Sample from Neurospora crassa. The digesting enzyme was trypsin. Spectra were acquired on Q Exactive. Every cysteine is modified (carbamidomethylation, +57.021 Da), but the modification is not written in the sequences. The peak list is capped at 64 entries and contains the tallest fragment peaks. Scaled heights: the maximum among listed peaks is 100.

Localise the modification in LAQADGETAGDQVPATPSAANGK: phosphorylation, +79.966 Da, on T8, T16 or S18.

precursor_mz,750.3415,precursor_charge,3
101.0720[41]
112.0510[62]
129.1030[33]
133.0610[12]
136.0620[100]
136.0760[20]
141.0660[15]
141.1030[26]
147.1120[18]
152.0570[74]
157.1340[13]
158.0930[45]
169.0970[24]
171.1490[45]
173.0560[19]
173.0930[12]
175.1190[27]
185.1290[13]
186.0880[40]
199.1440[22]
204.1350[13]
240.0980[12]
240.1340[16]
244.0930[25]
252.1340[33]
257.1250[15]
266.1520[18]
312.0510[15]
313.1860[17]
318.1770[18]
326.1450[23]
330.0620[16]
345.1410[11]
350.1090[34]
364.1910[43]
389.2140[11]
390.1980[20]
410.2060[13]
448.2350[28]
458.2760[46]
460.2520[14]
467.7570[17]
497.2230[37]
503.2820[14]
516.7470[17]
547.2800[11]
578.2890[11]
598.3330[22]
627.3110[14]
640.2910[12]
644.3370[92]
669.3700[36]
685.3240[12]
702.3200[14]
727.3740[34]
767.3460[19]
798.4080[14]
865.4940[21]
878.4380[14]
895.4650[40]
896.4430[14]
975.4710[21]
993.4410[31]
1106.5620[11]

Localization to T16 is in line with y6 at 547.2800 and y7 at 644.3370; localization to S18 is not. With the modification on T16 there is a fit to y10 2+ at 497.2230 and y10 at 993.4410; with it on T8 there is not. LAQADGETAGDQVPAT[Phospho]PSAANGK, with T16 as the site.

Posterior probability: 99%
Labelled peaks: 147.1120 [y1] | 204.1350 [y2] | 318.1770 [y3] | 389.2140 [y4] | 460.2520 [y5] | 547.2800 [y6] | 644.3370 [y7] | 993.4410 [y10] | 497.2230 [y10 2+] | 185.1290 [b2] | 313.1860 [b3] | 685.3240 [b7] | 129.1030 [y1-H2O] | 627.3110 [y7-NH3] | 727.3740 [y8-H3PO4] | 364.1910 [y8-H3PO4 2+] | 798.4080 [y9-H3PO4] | 895.4650 [y10-H3PO4] | 448.2350 [y10-H3PO4 2+] | 157.1340 [a2] | 244.0930 [internal-ADG] | 257.1250 [internal-AAN] | 345.1410 [internal-TAGD] | 350.1090 [internal-PAT[Phospho]] | 101.0720 [imm(Q)]